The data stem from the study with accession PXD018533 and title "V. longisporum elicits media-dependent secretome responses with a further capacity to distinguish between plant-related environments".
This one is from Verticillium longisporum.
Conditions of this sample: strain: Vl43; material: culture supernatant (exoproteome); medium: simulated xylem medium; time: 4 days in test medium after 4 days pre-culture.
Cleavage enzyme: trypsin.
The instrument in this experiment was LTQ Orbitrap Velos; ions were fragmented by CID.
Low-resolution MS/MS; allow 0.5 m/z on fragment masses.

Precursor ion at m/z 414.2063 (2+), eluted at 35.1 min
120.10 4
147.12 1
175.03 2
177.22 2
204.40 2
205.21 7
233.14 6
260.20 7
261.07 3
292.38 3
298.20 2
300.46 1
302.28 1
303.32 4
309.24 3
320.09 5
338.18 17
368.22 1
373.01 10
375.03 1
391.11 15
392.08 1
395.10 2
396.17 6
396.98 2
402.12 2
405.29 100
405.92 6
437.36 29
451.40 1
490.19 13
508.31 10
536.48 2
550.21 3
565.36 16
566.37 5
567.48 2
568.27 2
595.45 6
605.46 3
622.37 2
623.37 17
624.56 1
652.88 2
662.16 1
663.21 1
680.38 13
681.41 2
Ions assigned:
175.03,y1
338.18,y2
437.36,y3
508.31,y4
595.45,y5
233.14,b2
320.09,b3
391.11,b4
490.19,b5
373.01,b4-18
205.21,a2
405.29,precursor-18^2+
120.10,immonium F
392.08,b4 13C
Match: [+27.9949]-GFSAVYR
Confidence: 90%
Chemical formula: C38H54N10O11 | Theoretical neutral mass: 826.3974 Da | Share of listed intensity explained: 65% | Bond coverage: 5 of 6 | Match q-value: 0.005 | Measured neutral mass: 826.398 Da | Stretches of unproven order: G1-F2